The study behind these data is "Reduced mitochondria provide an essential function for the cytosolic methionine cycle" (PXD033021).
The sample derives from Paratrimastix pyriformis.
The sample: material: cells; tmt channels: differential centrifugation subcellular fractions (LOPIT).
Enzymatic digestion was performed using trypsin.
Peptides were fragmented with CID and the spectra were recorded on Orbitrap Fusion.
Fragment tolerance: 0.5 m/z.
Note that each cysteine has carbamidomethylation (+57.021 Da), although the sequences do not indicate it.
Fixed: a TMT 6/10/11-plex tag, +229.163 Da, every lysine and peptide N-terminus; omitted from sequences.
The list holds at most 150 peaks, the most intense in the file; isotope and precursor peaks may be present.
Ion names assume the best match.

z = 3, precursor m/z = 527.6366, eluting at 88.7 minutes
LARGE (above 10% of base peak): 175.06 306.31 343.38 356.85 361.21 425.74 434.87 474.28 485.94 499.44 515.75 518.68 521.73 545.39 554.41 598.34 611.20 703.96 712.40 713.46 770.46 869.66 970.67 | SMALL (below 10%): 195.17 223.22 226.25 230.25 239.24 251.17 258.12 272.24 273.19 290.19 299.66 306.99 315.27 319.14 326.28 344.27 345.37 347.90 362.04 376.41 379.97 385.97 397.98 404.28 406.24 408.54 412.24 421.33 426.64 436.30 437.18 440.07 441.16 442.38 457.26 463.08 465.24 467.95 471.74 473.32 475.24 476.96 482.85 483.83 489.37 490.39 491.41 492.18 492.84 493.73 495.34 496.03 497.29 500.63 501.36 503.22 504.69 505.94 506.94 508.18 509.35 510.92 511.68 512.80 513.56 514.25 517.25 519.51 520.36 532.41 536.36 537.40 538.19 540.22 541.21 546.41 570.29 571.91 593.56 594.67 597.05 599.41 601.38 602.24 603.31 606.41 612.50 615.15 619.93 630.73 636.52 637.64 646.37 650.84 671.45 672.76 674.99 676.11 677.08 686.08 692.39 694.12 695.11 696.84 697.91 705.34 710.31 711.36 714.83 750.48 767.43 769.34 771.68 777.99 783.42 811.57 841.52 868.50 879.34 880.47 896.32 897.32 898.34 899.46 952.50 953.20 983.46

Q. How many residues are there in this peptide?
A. It has 13 residues.

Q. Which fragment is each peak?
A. 175.06 is y1; 272.24 is y2-H2O; 306.31 is y5++; 343.38 is b1; 356.85 is y6++; 361.21 is y3; 362.04 is y3 M+1; 425.74 is y8-H2O++; 434.87 is y8++; 442.38 is b2; 474.28 is y4; 475.24 is y4 M+1; 476.96 is b8-H2O++; 485.94 is b8++; 492.18 is y9++; 499.44 is b3; 500.63 is b3 M+1; 521.73 is precursor-H2O+++; 545.39 is b9-H2O++; 554.41 is b9++; 598.34 is b4; 599.41 is b4 M+1; 611.20 is y5 or b10++; 703.96 is b12++; 712.40 is y6; 713.46 is b5; 770.46 is b6; 868.50 is y8; 869.66 is b7; 970.67 is b8

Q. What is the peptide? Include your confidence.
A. LVGVDGVTHIADR (confident, 99%)

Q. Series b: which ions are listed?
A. b1, b2, b3, b4, b5, b6, b7, b8, b9 and b12.

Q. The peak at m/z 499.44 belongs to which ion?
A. m/z 499.44 is b3: the first 3 residues (LVG), charge 1+.

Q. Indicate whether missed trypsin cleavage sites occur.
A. It has none.

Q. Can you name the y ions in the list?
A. y1, y3, y4, y5, y6, y8 and y9.